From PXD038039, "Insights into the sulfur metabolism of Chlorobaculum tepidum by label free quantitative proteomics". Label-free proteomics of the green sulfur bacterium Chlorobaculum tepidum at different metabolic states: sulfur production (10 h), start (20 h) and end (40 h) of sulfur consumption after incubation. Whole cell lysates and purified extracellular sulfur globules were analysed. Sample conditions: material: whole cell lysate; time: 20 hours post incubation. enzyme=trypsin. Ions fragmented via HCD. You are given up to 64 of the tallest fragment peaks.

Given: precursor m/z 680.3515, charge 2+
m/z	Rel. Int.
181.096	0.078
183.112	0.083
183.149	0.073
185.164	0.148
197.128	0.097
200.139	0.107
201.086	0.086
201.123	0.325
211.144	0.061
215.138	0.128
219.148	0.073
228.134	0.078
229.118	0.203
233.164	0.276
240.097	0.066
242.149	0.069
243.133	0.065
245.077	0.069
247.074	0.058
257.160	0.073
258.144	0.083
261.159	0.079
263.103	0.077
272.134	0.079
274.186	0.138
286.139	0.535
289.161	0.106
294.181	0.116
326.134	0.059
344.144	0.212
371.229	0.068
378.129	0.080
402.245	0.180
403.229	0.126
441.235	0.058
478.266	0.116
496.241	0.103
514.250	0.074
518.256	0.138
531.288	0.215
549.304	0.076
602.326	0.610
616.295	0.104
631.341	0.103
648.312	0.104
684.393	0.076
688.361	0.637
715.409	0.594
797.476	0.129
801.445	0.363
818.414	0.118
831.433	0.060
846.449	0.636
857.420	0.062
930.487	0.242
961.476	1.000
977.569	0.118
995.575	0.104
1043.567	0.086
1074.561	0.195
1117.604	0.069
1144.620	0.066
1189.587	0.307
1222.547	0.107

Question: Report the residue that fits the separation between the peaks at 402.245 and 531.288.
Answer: Peak-to-peak difference 129.043; matches glutamate (E), residue mass 129.043.

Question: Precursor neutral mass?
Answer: Evaluating 2 × (m/z − 1.00728) gives 1358.688 Da.

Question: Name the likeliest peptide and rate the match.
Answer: GLDLDMLAEINR, high, 99%

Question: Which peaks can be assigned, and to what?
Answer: {"int IN-CO": 200.139, "int AE": 201.086, "int LD-CO": 201.123, "int EI-CO": 215.138, "int IN": 228.134, "int LD": 229.118, "int EI": 243.133, "int DM": 247.074, "a3+": 258.144, "y2-NH3+": 272.134, "b3+": 286.139, "y2+": 289.161, "int DLD": 344.144, "y3+": 402.245, "b5-H2O+": 496.241, "b5+": 514.250, "y4+": 531.288, "y5+": 602.326, "y6+": 715.409, "y7+": 846.449, "y8+": 961.476, "y9+": 1074.561, "y10+": 1189.587}
Probably mixed in: IVKEVDLPTIEIGLDEVR, charge 3, m/z 680.05; its peaks: y2+ 274.186, y3+ 403.229, y4+ 518.256, y5+ 631.341, b6+ 684.393, y6+ 688.361, b7+ 797.476, y7+ 801.445, y8+ 930.487, b9+ 995.575, y9+ 1043.567, y10+ 1144.620